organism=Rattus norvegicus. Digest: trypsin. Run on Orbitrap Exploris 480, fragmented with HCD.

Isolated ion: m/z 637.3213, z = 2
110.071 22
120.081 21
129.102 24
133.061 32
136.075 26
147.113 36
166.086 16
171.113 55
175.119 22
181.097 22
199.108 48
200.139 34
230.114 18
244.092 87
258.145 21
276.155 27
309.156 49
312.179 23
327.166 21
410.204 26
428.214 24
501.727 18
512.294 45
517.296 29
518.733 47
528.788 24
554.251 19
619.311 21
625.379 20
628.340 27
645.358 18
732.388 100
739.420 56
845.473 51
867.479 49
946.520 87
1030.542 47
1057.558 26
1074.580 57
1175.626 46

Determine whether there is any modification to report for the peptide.
No, none.

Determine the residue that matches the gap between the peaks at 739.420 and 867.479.
The gap amounts to 128.059; the matching residue is glutamine (Q) at residue mass 128.059.

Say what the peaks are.
110.071 [imm H], 136.075 [imm Y], 175.119 [y1], 244.092 [b2], 312.179 [y2], 512.294 [y4], 625.379 [y5], 739.420 [y6], 867.479 [y7], 1030.542 [y8]

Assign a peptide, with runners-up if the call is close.
DQYQNITVHR
Estimated confidence: 99%

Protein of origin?
X-ray repair cross complementing 5 (Xrcc5, A0ABK0LB79), residues 216 to 225.

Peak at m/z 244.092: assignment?
Peak at m/z 244.092, assigned b2: the first 2 residues (DQ), charge 1+.

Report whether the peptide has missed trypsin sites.
There are none.

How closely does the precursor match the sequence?
m/z (calc) = 637.3178; error = +5.5 ppm.